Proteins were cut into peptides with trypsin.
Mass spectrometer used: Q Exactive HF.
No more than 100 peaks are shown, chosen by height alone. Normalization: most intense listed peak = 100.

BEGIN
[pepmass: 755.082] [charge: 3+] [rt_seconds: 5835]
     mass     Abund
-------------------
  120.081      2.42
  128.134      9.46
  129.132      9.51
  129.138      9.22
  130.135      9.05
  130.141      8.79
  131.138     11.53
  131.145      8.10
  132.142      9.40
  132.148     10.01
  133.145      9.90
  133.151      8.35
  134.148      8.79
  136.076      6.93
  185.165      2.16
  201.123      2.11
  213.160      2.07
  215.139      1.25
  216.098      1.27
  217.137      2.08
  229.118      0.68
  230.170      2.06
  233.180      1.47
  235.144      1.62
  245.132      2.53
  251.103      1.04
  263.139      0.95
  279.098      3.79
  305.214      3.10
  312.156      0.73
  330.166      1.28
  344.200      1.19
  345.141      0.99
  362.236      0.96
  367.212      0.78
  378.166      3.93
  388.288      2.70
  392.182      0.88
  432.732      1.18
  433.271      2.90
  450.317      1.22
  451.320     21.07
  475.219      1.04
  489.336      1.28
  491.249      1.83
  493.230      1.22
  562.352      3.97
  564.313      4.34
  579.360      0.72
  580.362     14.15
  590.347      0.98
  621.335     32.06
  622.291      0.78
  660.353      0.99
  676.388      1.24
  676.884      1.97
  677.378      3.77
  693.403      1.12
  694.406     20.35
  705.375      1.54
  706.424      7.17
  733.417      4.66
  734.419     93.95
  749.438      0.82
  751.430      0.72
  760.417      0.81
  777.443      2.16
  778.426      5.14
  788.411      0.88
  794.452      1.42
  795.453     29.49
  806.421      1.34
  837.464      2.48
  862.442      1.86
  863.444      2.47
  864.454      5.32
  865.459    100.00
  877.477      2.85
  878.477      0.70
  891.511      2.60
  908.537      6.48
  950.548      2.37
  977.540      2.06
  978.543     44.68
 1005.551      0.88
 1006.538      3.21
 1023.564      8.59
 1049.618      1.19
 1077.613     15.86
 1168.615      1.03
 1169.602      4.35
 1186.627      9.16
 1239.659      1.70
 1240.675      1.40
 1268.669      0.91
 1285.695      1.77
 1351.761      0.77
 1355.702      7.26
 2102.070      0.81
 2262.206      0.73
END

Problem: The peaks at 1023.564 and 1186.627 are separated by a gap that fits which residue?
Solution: With a residue mass of 163.063, tyrosine (Y) matches the gap of 163.063.

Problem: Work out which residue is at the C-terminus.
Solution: The residue is lysine (K).

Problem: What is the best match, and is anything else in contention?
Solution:
1) [+304.2071]-GAMGIMLVYDITNEK[+304.2071]: almost certain, 99%

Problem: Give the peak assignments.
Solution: 128.13: tag reporter, 129.13: tag reporter, 129.14: tag reporter, 130.14: tag reporter, 130.14: tag reporter, 131.14: tag reporter, 131.15: tag reporter, 132.14: tag reporter, 132.15: tag reporter, 133.15: tag reporter, 133.15: tag reporter, 134.15: tag reporter, 136.08: immonium Y, 185.17: int LV-CO, 201.12: int DI-CO, 213.16: int LV, 215.14: int IT, 216.10: int TN, 217.14: int IM-CO, 229.12: int DI, 235.14: int VY-CO, 245.13: int IM, 251.10: int YD-CO, 263.14: int VY, 279.10: int YD, 305.21: whole tag, 312.16: int DIT-H2O, 330.17: int DIT, 344.20: int MLV, 345.14: int TNE, 362.24: b(1), 378.17: int VYD, 392.18: int YDI, 433.27: b(2), 451.32: y(1), 491.25: int LVYD, 493.23: int YDIT, 562.35: y(2)-H2O, 564.31: b(3), 580.36: y(2), 621.34: b(4), 676.39: y(3)-H2O, 677.38: y(3)-NH3, 694.41: y(3), 706.42: a(5), 734.42: b(5), 777.44: y(4)-H2O, 778.43: y(4)-NH3, 795.45: y(4), 837.46: a(6), 865.46: b(6), 891.51: y(5)-NH3, 908.54: y(5), 950.55: a(7), 978.54: b(7), 1005.55: y(6)-H2O, 1006.54: y(6)-NH3, 1023.56: y(6), 1049.62: a(8), 1077.61: b(8), 1168.62: y(7)-H2O, 1169.60: y(7)-NH3, 1186.63: y(7), 1268.67: y(8)-NH3, 1285.70: y(8), 1355.70: b(10)

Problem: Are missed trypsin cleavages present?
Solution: Zero missed sites.